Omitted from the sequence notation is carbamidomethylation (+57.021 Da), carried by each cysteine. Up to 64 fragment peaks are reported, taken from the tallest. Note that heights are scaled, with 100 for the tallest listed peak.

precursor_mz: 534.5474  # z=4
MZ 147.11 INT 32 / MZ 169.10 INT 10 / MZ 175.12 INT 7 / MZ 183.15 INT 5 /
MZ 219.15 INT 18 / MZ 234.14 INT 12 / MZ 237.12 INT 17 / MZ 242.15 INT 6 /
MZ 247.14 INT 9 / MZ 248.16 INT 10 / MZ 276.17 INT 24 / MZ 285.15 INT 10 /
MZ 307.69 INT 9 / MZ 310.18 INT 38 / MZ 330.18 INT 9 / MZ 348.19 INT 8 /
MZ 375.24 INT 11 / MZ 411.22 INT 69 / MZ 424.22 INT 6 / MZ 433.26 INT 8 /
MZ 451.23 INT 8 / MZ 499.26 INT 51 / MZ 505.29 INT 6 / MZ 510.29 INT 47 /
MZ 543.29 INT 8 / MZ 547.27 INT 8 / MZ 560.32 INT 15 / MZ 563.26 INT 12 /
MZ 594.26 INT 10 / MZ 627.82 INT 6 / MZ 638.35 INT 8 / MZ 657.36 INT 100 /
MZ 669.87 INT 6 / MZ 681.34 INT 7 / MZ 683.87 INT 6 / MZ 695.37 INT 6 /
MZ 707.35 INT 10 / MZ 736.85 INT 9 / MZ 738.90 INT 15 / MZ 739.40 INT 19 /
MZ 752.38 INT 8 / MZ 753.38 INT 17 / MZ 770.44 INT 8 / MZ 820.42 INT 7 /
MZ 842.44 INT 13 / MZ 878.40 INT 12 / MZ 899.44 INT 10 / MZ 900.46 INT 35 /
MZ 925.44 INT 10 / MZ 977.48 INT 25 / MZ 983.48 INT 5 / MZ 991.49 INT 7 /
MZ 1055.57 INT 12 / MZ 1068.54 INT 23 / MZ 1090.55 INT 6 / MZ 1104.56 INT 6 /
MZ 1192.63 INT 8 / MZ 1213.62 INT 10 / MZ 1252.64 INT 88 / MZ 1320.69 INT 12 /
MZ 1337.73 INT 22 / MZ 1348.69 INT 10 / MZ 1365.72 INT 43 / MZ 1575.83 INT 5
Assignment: FKVGQVGLNHGDLIFVTYK (prob. 0.99)
Monoisotopic mass: 2134.1575 Da
Matched intensity: 54%
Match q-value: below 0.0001
Organism: Sordaria macrospora
Measured neutral mass: 2134.160 Da
Ions assigned:
MZ 147.11 INT 32 "none" / MZ 169.10 INT 10 "none" / MZ 175.12 INT 7 "none" / MZ 183.15 INT 5 "none" /
MZ 219.15 INT 18 "int(FV-CO)" / MZ 234.14 INT 12 "none" / MZ 237.12 INT 17 "none" / MZ 242.15 INT 6 "none" /
MZ 247.14 INT 9 "int(FV)" / MZ 248.16 INT 10 "none" / MZ 276.17 INT 24 "b2" / MZ 285.15 INT 10 "int(VGQ)" /
MZ 307.69 INT 9 "none" / MZ 310.18 INT 38 "y2" / MZ 330.18 INT 9 "int(FVT-H2O)" / MZ 348.19 INT 8 "int(FVT)" /
MZ 375.24 INT 11 "b3" / MZ 411.22 INT 69 "y3" / MZ 424.22 INT 6 "none" / MZ 433.26 INT 8 "y7-H2O^2+" /
MZ 451.23 INT 8 "none" / MZ 499.26 INT 51 "none" / MZ 505.29 INT 6 "none" / MZ 510.29 INT 47 "y4" /
MZ 543.29 INT 8 "b5-NH3" / MZ 547.27 INT 8 "none" / MZ 560.32 INT 15 "b5" / MZ 563.26 INT 12 "none" /
MZ 594.26 INT 10 "none" / MZ 627.82 INT 6 "none" / MZ 638.35 INT 8 "none" / MZ 657.36 INT 100 "y5" /
MZ 669.87 INT 6 "none" / MZ 681.34 INT 7 "none" / MZ 683.87 INT 6 "none" / MZ 695.37 INT 6 "none" /
MZ 707.35 INT 10 "none" / MZ 736.85 INT 9 "none" / MZ 738.90 INT 15 "y13^2+" / MZ 739.40 INT 19 "none" /
MZ 752.38 INT 8 "none" / MZ 753.38 INT 17 "none" / MZ 770.44 INT 8 "y6" / MZ 820.42 INT 7 "none" /
MZ 842.44 INT 13 "none" / MZ 878.40 INT 12 "none" / MZ 899.44 INT 10 "none" / MZ 900.46 INT 35 "none" /
MZ 925.44 INT 10 "none" / MZ 977.48 INT 25 "none" / MZ 983.48 INT 5 "none" / MZ 991.49 INT 7 "none" /
MZ 1055.57 INT 12 "y9" / MZ 1068.54 INT 23 "none" / MZ 1090.55 INT 6 "none" / MZ 1104.56 INT 6 "none" /
MZ 1192.63 INT 8 "y10" / MZ 1213.62 INT 10 "none" / MZ 1252.64 INT 88 "b12" / MZ 1320.69 INT 12 "none" /
MZ 1337.73 INT 22 "a13" / MZ 1348.69 INT 10 "b13-NH3" / MZ 1365.72 INT 43 "b13" / MZ 1575.83 INT 5 "y14"

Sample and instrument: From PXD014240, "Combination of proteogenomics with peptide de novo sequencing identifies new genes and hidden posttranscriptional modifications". Biological source: Sordaria macrospora. The sample: strain: R19027 (wild type); genotype: wild type; genome: PRJNA391581; material: mycelium; time: 7 days; medium: BMM liquid medium; method: trypsin digestion, pH 8. The protein sample was treated with trypsin for digestion.